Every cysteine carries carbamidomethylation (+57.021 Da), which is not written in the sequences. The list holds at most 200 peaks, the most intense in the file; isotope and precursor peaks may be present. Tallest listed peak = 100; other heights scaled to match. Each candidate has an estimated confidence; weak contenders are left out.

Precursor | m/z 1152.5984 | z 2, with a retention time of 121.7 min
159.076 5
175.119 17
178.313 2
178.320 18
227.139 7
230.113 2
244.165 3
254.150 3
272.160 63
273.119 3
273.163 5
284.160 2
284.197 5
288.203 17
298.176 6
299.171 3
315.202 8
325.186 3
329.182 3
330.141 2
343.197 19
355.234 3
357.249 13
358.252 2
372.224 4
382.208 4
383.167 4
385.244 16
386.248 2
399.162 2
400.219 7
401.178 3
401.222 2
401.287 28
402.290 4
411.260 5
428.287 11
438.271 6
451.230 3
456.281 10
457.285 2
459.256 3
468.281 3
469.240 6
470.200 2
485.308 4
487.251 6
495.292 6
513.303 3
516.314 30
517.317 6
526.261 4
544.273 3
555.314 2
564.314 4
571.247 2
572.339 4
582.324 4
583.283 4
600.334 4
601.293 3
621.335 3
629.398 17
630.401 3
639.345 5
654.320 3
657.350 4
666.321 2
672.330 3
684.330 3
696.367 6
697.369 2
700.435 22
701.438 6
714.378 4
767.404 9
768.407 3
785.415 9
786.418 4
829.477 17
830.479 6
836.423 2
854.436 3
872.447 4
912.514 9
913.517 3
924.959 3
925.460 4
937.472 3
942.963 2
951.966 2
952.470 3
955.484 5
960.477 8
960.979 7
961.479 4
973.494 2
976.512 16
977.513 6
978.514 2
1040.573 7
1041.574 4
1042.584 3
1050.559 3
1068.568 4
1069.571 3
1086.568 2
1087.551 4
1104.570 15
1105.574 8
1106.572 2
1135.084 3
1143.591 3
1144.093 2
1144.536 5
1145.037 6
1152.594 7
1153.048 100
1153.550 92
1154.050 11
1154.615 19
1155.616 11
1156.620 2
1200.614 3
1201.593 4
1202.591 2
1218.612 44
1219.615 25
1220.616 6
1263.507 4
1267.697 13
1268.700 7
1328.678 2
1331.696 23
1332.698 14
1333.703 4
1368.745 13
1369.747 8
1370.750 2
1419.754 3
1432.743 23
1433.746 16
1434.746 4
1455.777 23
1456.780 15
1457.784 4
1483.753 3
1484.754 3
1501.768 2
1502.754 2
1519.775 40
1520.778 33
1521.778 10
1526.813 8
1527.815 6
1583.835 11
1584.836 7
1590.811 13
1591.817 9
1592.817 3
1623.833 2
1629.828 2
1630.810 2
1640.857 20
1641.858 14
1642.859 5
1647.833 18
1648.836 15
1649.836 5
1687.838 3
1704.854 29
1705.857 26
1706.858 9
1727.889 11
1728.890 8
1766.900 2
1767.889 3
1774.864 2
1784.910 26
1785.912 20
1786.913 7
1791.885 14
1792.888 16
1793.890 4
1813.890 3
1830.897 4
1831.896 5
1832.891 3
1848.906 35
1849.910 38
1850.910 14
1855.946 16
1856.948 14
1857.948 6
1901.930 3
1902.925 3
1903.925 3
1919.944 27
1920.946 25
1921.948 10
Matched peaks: y1 175.119, y2 288.203, y3 401.287, y4 516.314, y5 629.398, y6 700.435, y7 829.477, y8 976.512, y9 1104.570, y10 1218.612, y11 1331.696, y12 1432.743, y13 1519.775, y14 1590.811, y15 1647.833, y16 1704.854, y17 1791.885, y18 1848.906, y18²⁺ 924.959, y19 1919.944, y19²⁺ 960.477, b2 159.076, b3 272.160, b4 385.244, b5 456.281, b6 513.303, b7 600.334, b8 657.350, b9 714.378, b10 785.415, b11 872.447, b12 973.494, b13 1086.568, b14 1200.614, b15 1328.678, y8-CH4SO 912.514, y9-CH4SO 1040.573, y9-NH3 1087.551, y10-CH4SO 1154.615, y10-NH3 1201.593, y11-CH4SO 1267.697, y12-CH4SO 1368.745, y13-CH4SO 1455.777, y13-H2O 1501.768, y14-CH4SO 1526.813, y15-CH4SO 1583.835, y15-H2O 1629.828, y15-NH3 1630.810, y16-CH4SO 1640.857, y16-NH3 1687.838, y17-CH4SO 1727.889, y17-NH3 1774.864, y18-CH4SO 1784.910, y18-H2O 1830.897, y18-NH3 1831.896, y19-CH4SO 1855.946, y19-H2O 1901.930, y19-NH3²⁺ 951.966, b3-H2O 254.150, b5-H2O 438.271, b6-H2O 495.292, b7-H2O 582.324, b8-H2O 639.345, b9-H2O 696.367, b10-H2O 767.404, b11-H2O 854.436, b12-H2O 955.484, b13-H2O 1068.568, a3 244.165, a4 357.249, a5 428.287, a6 485.308, a7 572.339, precursor-H2O²⁺ 1143.591, precursor²⁺ 1152.594, AGSG internal 273.119, GLI internal 284.197, TLN internal 329.182, GLIA internal 355.234, b3 iso1 273.163, a4 iso1 358.252, b4 iso1 386.248, y3 iso1 402.290, b5 iso1 457.285, y4 iso1 517.317, y5 iso1 630.401, b9-H2O iso1 697.369, y6 iso1 701.438, b10-H2O iso1 768.407, b10 iso1 786.418, y7 iso1 830.479, y8-CH4SO iso1 913.517, y18²⁺ iso1 925.460, y19-NH3²⁺ iso1 952.470, y19²⁺ iso1 960.979, y19²⁺ iso2 961.479, y8 iso1 977.513, y8 iso2 978.514, y9-CH4SO iso1 1041.574, y9-CH4SO iso2 1042.584, b13-H2O iso1 1069.571, y9 iso1 1105.574, y9 iso2 1106.572, precursor-H2O²⁺ iso1 1144.093, y10-CH4SO iso1 1155.616, y10-CH4SO iso2 1156.620, y10-NH3 iso1 1202.591, y10 iso1 1219.615, y10 iso2 1220.616, y11-CH4SO iso1 1268.700, y11 iso1 1332.698, y11 iso2 1333.703, y12-CH4SO iso1 1369.747, y12-CH4SO iso2 1370.750, y12 iso1 1433.746, y12 iso2 1434.746, y13-CH4SO iso1 1456.780, y13-CH4SO iso2 1457.784, y13 iso1 1520.778, y13 iso2 1521.778, y14-CH4SO iso1 1527.815, y15-CH4SO iso1 1584.836, y14 iso1 1591.817, y14 iso2 1592.817, y16-CH4SO iso1 1641.858, y16-CH4SO iso2 1642.859, y15 iso1 1648.836, y15 iso2 1649.836, y16 iso1 1705.857, y16 iso2 1706.858, y17-CH4SO iso1 1728.890, y18-CH4SO iso1 1785.912, y18-CH4SO iso2 1786.913, y17 iso1 1792.888, y17 iso2 1793.890, y18-NH3 iso1 1832.891, y18 iso1 1849.910, y18 iso2 1850.910, y19-CH4SO iso1 1856.948, y19-CH4SO iso2 1857.948, y19-H2O iso1 1902.925, y19-H2O iso2 1903.925, y19 iso1 1920.946, y19 iso2 1921.948
Candidate sequences:
1. TGLIAGSGGASTLNQM(ox)EALDILR: 99%
Modifications: oxidation on M16; Molecular formula: C96H166N28O35S; Theoretical neutral mass: 2303.1791 Da; Mass error: +1.4 ppm; Share of listed intensity explained: 78%; Backbone bonds with an ion: 21 of 22; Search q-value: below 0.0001; Neutral mass: 2303.182 Da

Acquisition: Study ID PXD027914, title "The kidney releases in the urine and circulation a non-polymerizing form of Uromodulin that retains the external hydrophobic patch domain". Experimental condition: organism: Homo sapiens; method: Orbitrap Fusion Lumos, trypsin digest, EThcD. The sample was digested using trypsin. Tandem mass spectra were obtained by HCD.